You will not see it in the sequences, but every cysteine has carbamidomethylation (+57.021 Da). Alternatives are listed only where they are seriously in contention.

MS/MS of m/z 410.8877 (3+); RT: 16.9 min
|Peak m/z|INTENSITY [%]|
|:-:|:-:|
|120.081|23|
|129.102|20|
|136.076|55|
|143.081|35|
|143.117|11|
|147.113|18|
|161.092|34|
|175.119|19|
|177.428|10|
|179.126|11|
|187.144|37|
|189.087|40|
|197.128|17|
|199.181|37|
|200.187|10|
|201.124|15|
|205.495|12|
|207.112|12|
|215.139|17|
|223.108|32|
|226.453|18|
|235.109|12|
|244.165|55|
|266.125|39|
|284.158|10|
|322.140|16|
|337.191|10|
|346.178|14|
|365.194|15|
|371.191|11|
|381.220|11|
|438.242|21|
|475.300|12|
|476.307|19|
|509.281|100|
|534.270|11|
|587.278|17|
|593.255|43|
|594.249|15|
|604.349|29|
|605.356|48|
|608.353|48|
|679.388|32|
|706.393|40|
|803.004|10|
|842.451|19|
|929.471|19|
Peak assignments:
ion	m/z
y1 +K	147.113
y2 +P	244.165
y3 +H	381.220
y4 +G	438.242
y5 +A	509.281
y6 +V	608.353
y7 +A	679.388
y8 +Y	842.451
y9 +S	929.471
b2 +ST	189.087
y1-H2O	129.102
b3-H2O	284.158
b4-H2O	371.191
a2	161.092
int. TL-CO	187.144
int. TL-H2O	197.128
int. LS	201.124
int. YA-CO	207.112
int. TL	215.139
int. YA	235.109
int. AGH	266.125
int. SYA	322.140
int. VAGH	365.194
immonium Y	136.076
Plausible peptides:
  STLSYAVAGHPK (0.99)
Molecular formula: C55H87N15O17
Theoretical neutral mass: 1229.6404 Da
Precursor mass error: +0.7 ppm
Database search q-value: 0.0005

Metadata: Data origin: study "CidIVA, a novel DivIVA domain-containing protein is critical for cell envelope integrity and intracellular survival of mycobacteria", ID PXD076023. The study examines the function of DivIVA-domain proteins of Mycobacterium smegmatis, here the interaction partners of Msm5083 in lipid biogenesis. Anti-FLAG immunoprecipitates from a strain expressing 3XFLAG-tagged Msm5083 and from a control strain carrying the empty 3XFLAG vector, both grown 12 h, were compared in four biological replicates each. The protease used was trypsin. Data were collected with HCD fragmentation on orbitrap.